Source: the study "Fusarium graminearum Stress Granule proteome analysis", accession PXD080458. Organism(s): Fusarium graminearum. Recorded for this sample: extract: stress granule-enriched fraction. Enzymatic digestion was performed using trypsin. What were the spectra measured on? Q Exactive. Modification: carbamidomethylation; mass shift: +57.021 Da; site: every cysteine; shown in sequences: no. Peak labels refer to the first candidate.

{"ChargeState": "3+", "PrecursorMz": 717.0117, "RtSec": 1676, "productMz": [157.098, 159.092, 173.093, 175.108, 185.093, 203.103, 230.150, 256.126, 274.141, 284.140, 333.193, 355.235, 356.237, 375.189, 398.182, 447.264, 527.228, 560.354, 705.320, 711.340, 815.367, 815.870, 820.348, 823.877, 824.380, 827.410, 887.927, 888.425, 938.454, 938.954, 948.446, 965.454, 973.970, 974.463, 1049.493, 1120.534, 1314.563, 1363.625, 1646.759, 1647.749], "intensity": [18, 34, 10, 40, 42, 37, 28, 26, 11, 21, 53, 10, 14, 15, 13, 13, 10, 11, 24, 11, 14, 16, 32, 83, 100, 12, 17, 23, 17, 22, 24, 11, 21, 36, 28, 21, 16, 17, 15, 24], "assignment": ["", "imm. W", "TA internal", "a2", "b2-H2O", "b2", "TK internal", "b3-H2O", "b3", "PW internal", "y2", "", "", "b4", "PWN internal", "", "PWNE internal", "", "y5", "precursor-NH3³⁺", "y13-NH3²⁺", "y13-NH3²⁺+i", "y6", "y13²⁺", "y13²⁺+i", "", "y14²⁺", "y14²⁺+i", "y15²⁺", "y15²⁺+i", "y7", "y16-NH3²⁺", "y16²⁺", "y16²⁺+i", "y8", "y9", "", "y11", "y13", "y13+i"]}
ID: TTATKPWNEATKDNEEWK
Assignment confidence: firm
Close rivals: n/a
PTMs: none; Formula: C94H141N25O33; Monoisotopic mass: 2148.0124 Da; Share of listed intensity explained: 91%; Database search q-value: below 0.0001; From protein: Uncharacterized protein (FUG_LOCUS257747, A0A2H3G442)